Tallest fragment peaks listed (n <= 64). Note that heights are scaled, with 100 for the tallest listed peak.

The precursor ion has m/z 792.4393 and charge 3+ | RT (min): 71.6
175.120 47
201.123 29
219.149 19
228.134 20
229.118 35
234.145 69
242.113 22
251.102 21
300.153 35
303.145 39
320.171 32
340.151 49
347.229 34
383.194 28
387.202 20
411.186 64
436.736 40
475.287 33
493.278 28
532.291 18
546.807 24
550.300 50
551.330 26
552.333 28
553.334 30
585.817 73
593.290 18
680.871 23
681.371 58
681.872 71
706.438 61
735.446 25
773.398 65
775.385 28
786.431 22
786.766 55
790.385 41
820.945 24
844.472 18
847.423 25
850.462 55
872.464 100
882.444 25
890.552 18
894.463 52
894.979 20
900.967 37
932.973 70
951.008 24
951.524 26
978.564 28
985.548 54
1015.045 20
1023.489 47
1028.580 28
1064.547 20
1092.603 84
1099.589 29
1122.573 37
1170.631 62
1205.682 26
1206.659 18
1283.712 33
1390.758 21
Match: YRPLENVLNAINKDFIQLSK
Probability correct: 99%
Modifications: none; Explained intensity: 53%; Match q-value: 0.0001; From protein: Cyclic GMP-AMP synthase-like (PSYICH_LOCUS8690, A0A9P0CUJ5); Location: 12-31; Organism: Psylliodes chrysocephalus; Precursor neutral mass: 2374.296 Da; Order not shown by the fragments: Y1-R2, P3-N6, F15-I16, S19-K20
Peak identities:
175.120 47 n/a
201.123 29 int. LS
219.149 19 n/a
228.134 20 int. LN
229.118 35 n/a
234.145 69 y2
242.113 22 n/a
251.102 21 n/a
300.153 35 n/a
303.145 39 b2-NH3
320.171 32 b2
340.151 49 n/a
347.229 34 y3
383.194 28 n/a
387.202 20 b6++
411.186 64 n/a
436.736 40 b7++
475.287 33 y4
493.278 28 b8++
532.291 18 n/a
546.807 24 y9++
550.300 50 b9++
551.330 26 n/a
552.333 28 n/a
553.334 30 n/a
585.817 73 b10++
593.290 18 n/a
680.871 23 n/a
681.371 58 n/a
681.872 71 n/a
706.438 61 n/a
735.446 25 y6
773.398 65 b6
775.385 28 n/a
786.431 22 precursor-H2O+++
786.766 55 precursor-NH3+++
790.385 41 n/a
820.945 24 b14++
844.472 18 a7
847.423 25 n/a
850.462 55 y7
872.464 100 b7
882.444 25 n/a
890.552 18 n/a
894.463 52 n/a
894.979 20 n/a
900.967 37 n/a
932.973 70 n/a
951.008 24 b16++
951.524 26 n/a
978.564 28 y8
985.548 54 b8
1015.045 20 b17++
1023.489 47 n/a
1028.580 28 y18++
1064.547 20 n/a
1092.603 84 y9
1099.589 29 b9
1122.573 37 n/a
1170.631 62 b10
1205.682 26 y10
1206.659 18 n/a
1283.712 33 b11
1390.758 21 y12

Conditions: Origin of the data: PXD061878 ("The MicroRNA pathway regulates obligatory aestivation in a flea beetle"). The analysed material came from Psylliodes chrysocephalus. Sample conditions: material: whole body, adult females (pool of 4). The protease used was trypsin. Instrument: Q Exactive; fragmentation: HCD.